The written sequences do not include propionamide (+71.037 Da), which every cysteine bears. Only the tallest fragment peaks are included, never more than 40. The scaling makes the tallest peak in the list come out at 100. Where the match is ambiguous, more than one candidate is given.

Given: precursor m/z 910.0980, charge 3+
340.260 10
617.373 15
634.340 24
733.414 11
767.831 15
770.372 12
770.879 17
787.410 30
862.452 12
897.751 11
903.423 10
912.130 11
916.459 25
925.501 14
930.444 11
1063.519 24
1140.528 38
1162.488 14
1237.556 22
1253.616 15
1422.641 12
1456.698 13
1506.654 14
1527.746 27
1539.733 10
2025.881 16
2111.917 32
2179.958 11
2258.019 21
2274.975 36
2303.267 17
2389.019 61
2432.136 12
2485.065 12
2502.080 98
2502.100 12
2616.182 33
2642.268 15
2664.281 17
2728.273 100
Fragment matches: b3 (340.260), y6 (634.340), y7 (733.414), y8 (862.452), y10 (1140.528), y18 (2111.917), y19 (2274.975), y20 (2389.019), y21-17 (2485.065), y21 (2502.100), parent (2728.273)
First choice: LILNYSPRDEEEEMM[+15.9949]EVSLDATK [0.55]; else LILNYSPRDEEEEM[+15.9949]MEVSLDATK [0.35]
Positional isomers that this scan does not fully resolve.
Protein: Tenascin-R (TNR, Q92752) | Position in protein: 804-826

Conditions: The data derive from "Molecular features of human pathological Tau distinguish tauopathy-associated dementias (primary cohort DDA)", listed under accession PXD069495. Sample: Homo sapiens. The sample: material: cerebral cortex; clinical group: chronic traumatic encephalopathy; extract: sarkosyl-insoluble fraction. Protein digestion was performed with trypsin. Acquired on timsTOF Pro.